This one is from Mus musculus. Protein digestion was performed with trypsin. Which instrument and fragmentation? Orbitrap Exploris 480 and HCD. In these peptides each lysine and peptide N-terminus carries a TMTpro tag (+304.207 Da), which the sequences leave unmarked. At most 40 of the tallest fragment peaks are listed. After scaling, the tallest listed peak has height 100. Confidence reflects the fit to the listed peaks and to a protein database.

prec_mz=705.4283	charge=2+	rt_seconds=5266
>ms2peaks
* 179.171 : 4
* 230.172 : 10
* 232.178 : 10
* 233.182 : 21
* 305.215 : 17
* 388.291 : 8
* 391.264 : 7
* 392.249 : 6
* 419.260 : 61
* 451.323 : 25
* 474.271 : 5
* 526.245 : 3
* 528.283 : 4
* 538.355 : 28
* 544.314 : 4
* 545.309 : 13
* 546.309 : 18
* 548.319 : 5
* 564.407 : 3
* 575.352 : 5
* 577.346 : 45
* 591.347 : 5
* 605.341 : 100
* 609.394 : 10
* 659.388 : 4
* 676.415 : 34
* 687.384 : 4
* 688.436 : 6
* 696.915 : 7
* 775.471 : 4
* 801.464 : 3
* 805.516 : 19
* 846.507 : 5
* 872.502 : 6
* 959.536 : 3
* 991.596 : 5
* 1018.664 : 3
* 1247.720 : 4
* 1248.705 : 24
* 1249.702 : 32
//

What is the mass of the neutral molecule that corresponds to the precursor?
1408.842 Da; that is (m/z − 1.00728) times 2.

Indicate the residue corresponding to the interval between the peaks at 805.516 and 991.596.
A residue mass of 186.079, that of tryptophan (W), matches the observed gap of 186.080.

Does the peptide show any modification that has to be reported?
No, there is none to report.

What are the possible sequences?
NWVPASK
Reliability: 0.95

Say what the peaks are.
y1 = 451.323, y2 = 538.355, y3 = 609.394, y5 = 805.516, y6 = 991.596, b1 = 419.260, b2 = 605.341, b4 = 801.464, b5 = 872.502, b6 = 959.536, y4-H2O = 688.436, b3-NH3 = 687.384, a1 = 391.264, a2 = 577.346, a3 = 676.415, precursor-NH3 2+ = 696.915, whole tag = 305.215